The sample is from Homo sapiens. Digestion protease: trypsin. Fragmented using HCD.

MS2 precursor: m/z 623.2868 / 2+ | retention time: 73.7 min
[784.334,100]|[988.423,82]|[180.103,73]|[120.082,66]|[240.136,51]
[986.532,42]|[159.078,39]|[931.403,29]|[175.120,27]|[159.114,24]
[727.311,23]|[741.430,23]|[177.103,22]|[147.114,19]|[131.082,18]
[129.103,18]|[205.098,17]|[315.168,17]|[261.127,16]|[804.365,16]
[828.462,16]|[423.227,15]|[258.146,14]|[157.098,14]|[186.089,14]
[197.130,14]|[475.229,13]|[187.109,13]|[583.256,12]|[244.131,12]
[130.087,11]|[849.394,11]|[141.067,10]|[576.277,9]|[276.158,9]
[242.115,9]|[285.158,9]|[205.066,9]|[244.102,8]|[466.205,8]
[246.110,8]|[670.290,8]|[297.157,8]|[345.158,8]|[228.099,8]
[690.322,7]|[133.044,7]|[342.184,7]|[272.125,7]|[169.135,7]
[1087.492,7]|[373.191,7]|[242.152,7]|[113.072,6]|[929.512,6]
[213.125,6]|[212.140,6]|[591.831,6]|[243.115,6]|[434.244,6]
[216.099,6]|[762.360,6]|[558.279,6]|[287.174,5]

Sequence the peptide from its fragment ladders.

Since the precursor at m/z 623.2868 has charge 2+, its neutral mass is 1244.559 Da.

y series, read from the C-terminus, beginning at water plus a proton (19.018):
y1 147.114: +128.096 = K
y2 276.158: +129.044 = a mass that would fit E
y3 423.227: +147.069 = F
y4 583.256: +160.029 = C(+57.02)
y5 670.290: +87.034 = S
y6 727.311: +57.021 = G
y7 784.334: +57.023 = G
y8 931.403: +147.069 = F
y9 988.423: +57.020 = G
y10 1087.492: +99.069 = V
Last y ion to whole peptide (MH+): 158.07 = a gap (could be A + S, or G + T, in either order)

b series | from N-terminus | start H+ (1.007):
b2 159.078: +158.071 = a gap (could be A + S, or G + T, in either order)
b3 258.146: +99.068 = V
b4 315.168: +57.022 = G
b 576.277: +261.109 = a gap (could be F + N, in either order)

The steps fix {158.071}VGFGGSC[Carbamidomethyl]F{129.044}K, where a mass stands for residues that they leave open.

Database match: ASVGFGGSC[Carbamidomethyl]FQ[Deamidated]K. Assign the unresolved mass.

AS accounts for the 158.071 gap (calc. 158.069).
Q[Deamidated] accounts for the 129.044 gap (calc. 129.043).
The peptide's calculated mass is 1244.550 Da.

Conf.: 99%
Ions assigned: y1 147.114 | y2 276.158 | y3 423.227 | y4 583.256 | y5 670.290 | y6 727.311 | y7 784.334 | y8 931.403 | y8^2 466.205 | y9 988.423 | y10 1087.492 | b2 159.078 | b3 258.146 | b4 315.168 | b7 576.277 | y1-H2O 129.103 | y1-NH3 130.087 | b2-H2O 141.067 | b3-H2O 240.136 | b4-H2O 297.157 | a2 131.082 | a4 287.174 | internal VG 157.098 | internal SV-CO 159.114 | internal GF-CO 177.103 | internal SV 187.109 | internal GF 205.098 | internal SVG 244.131 | Imm-F 120.082 | Imm-C(cam) 133.044